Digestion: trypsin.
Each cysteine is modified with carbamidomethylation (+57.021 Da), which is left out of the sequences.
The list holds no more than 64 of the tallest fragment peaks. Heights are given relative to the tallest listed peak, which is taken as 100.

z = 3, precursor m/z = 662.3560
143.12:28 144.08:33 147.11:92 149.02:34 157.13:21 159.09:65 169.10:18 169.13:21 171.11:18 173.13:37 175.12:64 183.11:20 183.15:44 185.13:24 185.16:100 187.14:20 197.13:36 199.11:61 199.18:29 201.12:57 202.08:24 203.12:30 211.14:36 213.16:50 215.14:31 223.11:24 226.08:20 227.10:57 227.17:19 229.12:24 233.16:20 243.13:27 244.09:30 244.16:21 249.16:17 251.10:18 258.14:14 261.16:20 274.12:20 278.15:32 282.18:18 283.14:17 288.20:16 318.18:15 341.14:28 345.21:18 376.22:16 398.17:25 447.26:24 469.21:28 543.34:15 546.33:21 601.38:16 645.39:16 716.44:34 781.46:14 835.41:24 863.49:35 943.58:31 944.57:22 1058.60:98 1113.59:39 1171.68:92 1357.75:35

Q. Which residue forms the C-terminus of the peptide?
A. The residue is lysine (K).

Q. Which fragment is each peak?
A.
147.11: y1
159.09: imm. W
183.15: a2
211.14: b2
278.15: y2
341.14: internal PEN
601.38: y5
943.58: y8
1058.60: y9
1171.68: y10
1357.75: y11

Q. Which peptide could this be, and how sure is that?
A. LPENSSWIDSVRPLLMK [firm]